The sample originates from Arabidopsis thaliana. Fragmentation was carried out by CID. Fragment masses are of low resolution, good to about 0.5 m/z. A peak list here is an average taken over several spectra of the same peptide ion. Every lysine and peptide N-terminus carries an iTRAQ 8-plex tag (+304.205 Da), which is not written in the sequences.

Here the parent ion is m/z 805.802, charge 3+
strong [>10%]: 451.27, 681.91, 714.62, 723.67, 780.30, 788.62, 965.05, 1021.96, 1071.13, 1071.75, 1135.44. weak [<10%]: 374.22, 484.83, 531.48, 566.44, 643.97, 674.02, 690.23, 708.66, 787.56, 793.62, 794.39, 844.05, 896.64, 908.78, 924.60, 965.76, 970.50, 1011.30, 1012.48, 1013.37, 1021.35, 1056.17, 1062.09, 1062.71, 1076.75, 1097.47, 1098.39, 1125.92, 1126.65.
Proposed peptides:
* RPIPSIYNTVLQELIVQQ, probability 0.99
PTMs: only the fixed ones
Share of listed intensity explained: 61%
Bonds covered: 11 of 17
Protein's organism: Arabidopsis thaliana
Order not fixed by the main ion series: R1-I6, N8-T9
Assignments:
| m/z | ion |
|---|---|
| 374.22 | y3 |
| 484.83 | b6^2+ |
| 566.44 | b7^2+ |
| 674.02 | b9^2+ |
| 714.62 | b10-H2O^2+ |
| 723.67 | b10^2+ |
| 780.30 | b11^2+ |
| 844.05 | b12^2+ |
| 908.78 | b13^2+ |
| 965.05 | b14^2+ |
| 970.50 | y8 |
| 1021.96 | b15^2+ |
| 1062.09 | b16-H2O^2+ |
| 1071.13 | b16^2+ |
| 1135.44 | b17^2+ |